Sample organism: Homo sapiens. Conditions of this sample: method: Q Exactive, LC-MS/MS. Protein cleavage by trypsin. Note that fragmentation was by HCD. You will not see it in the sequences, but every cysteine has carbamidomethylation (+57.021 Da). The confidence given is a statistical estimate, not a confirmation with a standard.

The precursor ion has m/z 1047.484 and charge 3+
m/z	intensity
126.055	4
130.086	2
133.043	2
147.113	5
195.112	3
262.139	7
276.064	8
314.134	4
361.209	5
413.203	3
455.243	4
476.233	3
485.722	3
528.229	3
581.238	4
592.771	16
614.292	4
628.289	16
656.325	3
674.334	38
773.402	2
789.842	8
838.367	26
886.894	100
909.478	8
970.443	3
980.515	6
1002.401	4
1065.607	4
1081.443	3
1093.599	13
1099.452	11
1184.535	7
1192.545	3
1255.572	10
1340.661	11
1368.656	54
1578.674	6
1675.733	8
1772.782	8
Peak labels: 130.086 = y1-NH3, 133.043 = a1, 147.113 = y1, 195.112 = PP internal, 262.139 = y2, 276.064 = b2, 314.134 = PTD internal, 361.209 = y3, 413.203 = VPTD internal, 476.233 = y4, 485.722 = b9++, 528.229 = PTDVD internal, 581.238 = PPPCE internal, 592.771 = b11++, 628.289 = b12++, 656.325 = y6-H2O, 674.334 = y6, 773.402 = y7, 789.842 = y14++, 838.367 = y15++, 886.894 = y16++, 970.443 = b9, 1184.535 = b11, 1192.545 = y11, 1255.572 = b12, 1340.661 = a13, 1368.656 = b13, 1578.674 = y14, 1675.733 = y15, 1772.782 = y16
Proposed peptide: CDPDAARAIVDALPPPCESACTVPTDVDK
Confidence: 0.99
Alternatives: n/a
Modified residues: only the fixed ones
Elemental formula: C130H210N36O48S3
Theoretical neutral mass: 3139.4260 Da
Backbone bonds with an ion: 14 of 28
Protein match: Inorganic pyrophosphatase (PPA1, Q15181)
Residues: 254-282
Residues the ladder does not order: C1-D2, P3-I9, V10-D11, P16-E18, S19-T22, P24-T25